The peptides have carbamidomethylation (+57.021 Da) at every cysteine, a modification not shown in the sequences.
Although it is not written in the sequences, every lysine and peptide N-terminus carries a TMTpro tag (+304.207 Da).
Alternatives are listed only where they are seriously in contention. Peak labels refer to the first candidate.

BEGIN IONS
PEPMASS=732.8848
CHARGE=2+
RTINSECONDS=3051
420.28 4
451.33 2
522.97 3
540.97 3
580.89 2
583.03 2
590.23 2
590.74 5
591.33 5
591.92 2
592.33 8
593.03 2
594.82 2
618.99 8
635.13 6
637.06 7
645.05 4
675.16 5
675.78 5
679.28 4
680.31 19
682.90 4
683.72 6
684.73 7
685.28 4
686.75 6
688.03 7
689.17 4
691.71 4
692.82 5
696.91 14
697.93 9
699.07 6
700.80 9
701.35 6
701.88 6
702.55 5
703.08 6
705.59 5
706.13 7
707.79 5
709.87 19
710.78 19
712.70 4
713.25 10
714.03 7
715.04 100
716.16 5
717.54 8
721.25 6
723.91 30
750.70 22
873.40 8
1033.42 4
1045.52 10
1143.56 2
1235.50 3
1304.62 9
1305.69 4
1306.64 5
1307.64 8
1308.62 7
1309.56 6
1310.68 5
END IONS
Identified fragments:
- 873.40: y9
- 1045.52: y11 +GD
- 420.28: b1 +D
- 592.33: b3 +GD
- 721.25: b4 +E
- 1033.42: b8
- 723.91: prec-H2O²⁺
Sequence: DGDEAGALGTVR, fairly confident
PTMs: only the fixed ones
Error: +0.7 ppm
Share of listed intensity explained: 13%
Bond coverage: 4 of 11
From protein: 5-methyltetrahydrofolate--homocysteine methyltransferase (KY5_6426, A0A291QIY4)
Protein positions: 46-57
Precursor neutral mass: 1463.755 Da
Order not shown by the fragments: G2-D3, A5-L8, G9-R12

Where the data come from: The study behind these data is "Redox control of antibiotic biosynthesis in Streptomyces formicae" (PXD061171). The biological material was derived from Streptomyces formicae. Protease used: trypsin. The peptide ions were fragmented by CID; the mass spectrometer was Orbitrap Eclipse. Fragment m/z values are accurate only to about 0.5.